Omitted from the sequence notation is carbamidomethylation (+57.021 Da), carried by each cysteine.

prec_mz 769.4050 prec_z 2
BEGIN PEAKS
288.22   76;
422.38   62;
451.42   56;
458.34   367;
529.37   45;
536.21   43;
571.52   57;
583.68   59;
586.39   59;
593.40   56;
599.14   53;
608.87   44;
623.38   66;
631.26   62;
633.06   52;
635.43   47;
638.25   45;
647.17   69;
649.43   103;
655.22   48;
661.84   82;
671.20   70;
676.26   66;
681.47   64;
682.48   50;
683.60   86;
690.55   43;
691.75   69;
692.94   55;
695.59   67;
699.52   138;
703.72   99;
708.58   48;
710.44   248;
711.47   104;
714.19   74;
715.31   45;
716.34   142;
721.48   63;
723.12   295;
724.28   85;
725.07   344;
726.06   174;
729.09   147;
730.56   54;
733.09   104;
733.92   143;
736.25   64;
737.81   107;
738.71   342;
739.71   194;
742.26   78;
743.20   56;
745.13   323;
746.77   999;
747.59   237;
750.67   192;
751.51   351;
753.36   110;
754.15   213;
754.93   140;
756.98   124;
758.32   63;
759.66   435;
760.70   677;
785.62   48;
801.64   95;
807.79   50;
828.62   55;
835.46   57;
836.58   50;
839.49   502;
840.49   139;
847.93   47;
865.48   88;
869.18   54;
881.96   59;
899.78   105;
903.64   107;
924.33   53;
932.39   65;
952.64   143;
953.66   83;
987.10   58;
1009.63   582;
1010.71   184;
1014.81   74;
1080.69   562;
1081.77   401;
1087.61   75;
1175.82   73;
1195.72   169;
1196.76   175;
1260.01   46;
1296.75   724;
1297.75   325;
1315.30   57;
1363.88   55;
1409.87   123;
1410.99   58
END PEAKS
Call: KITDAGIEQMYIR (99%)
Mods: none
Molecular formula: C67H112N18O21S
Precursor mass error: -1.0 ppm
Explained intensity: 41%
Backbone bonds with an ion: 11 of 12
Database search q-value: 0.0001
Neutral mass: 1536.795 Da
Labelled peaks:
mz,ion
1296.75,y11
760.70,precursor-18^2+
1009.63,y8
1080.69,y9
839.49,y6
1081.77,y9 M+1
458.34,b4
1297.75,y11 M+1
710.44,y5
1010.71,y8 M+1
1195.72,y10
952.64,y7
840.49,y6 M+1
699.52,b7
1409.87,y12
711.47,y5 M+1
953.66,y7 M+1
288.22,y2
1087.61,b10
681.47,b7-18
586.39,b6
1410.99,y12 M+1
451.42,y3
1363.88,b12
828.62,b8
529.37,b5

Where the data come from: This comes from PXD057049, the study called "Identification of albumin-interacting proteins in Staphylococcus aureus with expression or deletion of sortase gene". Sample origin: Staphylococcus aureus. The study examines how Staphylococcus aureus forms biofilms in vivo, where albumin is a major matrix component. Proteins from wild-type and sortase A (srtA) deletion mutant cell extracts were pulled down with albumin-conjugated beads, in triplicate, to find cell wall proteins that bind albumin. Experimental condition: genotype: srtA deletion; treatment: albumin bait; extract: albumin pull-down. Proteins were proteolysed with trypsin. Instrument = LTQ Orbitrap Elite; fragmentation = CID. Fragment tolerance: 0.5 m/z.